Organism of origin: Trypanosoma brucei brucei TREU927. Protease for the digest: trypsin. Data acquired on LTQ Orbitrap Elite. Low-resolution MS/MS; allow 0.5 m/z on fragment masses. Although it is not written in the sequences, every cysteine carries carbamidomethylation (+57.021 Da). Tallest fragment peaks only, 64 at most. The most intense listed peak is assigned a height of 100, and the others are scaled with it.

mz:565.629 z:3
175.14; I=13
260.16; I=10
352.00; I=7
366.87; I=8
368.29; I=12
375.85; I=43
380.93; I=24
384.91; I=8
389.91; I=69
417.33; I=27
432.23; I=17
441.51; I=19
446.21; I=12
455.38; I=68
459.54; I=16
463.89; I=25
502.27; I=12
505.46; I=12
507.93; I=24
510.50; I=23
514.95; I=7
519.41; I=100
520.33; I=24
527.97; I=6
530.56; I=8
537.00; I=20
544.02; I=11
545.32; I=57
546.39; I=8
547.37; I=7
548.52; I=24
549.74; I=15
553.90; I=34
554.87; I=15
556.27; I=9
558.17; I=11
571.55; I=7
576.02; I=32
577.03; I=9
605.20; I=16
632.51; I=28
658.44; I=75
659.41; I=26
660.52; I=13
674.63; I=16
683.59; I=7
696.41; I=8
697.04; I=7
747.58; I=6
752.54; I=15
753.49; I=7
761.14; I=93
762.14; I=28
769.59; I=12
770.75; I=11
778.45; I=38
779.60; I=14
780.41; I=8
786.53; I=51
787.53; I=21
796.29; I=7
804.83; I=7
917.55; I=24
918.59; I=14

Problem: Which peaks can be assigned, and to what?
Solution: 432.23 y3 +QER | 545.32 y4 +L | 658.44 y5 +L | 786.53 y6 +Q | 917.55 y7 +M | 459.54 y7(2+) | 527.97 y8(2+) +H | 605.20 y10(2+) +GP | 537.00 y14(3+) | 778.45 b8 | 389.91 b8(2+) | 455.38 b9(2+) +M | 519.41 b10(2+) +Q | 576.02 b11(2+) +L | 632.51 b12(2+) +L | 696.41 b13(2+) +Q | 380.93 b8-H2O(2+) | 175.14 y1 or b2 | 507.93 y13(3+) or b14(3+) | 761.14 y13(2+) or b14(2+) | 546.39 y4 iso1 | 659.41 y5 iso1 | 779.60 b8 iso1 | 787.53 y6 iso1 | 918.59 y7 iso1

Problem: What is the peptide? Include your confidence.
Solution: SSGVRGPHMQLLQER [confident, 99%]